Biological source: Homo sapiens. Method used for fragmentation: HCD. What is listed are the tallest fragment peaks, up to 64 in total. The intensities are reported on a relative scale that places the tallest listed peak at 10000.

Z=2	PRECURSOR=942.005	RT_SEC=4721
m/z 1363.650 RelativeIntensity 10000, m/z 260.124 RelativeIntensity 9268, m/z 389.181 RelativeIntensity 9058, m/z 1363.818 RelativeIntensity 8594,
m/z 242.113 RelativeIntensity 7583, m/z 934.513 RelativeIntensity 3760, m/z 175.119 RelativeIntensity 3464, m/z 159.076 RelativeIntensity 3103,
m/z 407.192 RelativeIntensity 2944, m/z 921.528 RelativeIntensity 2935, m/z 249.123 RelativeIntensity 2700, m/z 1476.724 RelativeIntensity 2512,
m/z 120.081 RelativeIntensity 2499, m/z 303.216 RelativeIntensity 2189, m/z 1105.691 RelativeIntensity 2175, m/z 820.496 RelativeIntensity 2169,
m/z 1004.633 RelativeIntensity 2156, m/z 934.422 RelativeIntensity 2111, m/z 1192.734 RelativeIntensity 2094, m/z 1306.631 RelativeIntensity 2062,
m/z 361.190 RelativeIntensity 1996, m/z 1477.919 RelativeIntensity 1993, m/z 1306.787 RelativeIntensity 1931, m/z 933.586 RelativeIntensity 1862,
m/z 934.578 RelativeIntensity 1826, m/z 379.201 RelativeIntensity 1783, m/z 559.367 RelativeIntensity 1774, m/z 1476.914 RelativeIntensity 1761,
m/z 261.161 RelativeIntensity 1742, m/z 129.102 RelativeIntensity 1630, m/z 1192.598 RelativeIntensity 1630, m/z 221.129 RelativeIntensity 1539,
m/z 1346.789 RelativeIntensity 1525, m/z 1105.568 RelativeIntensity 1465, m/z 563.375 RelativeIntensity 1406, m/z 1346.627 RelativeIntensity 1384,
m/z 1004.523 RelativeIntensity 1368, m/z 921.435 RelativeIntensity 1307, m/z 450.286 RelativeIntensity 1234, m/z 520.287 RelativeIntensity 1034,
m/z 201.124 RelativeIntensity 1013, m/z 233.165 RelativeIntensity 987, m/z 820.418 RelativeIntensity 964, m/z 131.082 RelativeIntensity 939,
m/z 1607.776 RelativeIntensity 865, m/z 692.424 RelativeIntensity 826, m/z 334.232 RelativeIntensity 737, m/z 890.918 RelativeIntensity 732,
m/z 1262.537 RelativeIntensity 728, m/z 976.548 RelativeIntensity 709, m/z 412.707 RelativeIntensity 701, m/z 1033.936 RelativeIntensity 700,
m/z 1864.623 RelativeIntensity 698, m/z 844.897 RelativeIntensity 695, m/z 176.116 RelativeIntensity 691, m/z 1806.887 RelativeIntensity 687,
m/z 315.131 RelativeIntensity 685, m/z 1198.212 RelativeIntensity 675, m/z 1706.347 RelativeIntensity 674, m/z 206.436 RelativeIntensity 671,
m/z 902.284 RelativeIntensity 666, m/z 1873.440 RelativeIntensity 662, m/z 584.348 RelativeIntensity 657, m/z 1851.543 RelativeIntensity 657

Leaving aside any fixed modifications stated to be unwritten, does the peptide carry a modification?
No modification to report.

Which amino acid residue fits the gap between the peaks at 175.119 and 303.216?
A residue mass of 128.095, that of lysine (K), matches the observed gap of 128.097.

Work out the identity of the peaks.
y1	175.119
y2	303.216
y3	450.286
y4	563.375
b2	159.076
b3	260.124
b4	407.192
b5	520.287
b3-H2O	242.113
b4-H2O	389.181
a2	131.082
a4	379.201
Imm-F	120.081

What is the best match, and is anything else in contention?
{"ASTFIGNSTAIQELFKR": "very high, 99%"}

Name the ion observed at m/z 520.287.
You are looking at b5 at m/z 520.287, which corresponds to the first 5 residues (ASTFI), charge 1+.

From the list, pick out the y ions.
y1, y2, y3 and y4.

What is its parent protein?
Tubulin beta-6 chain (TUBB6, Q9BUF5), residues 364 to 380.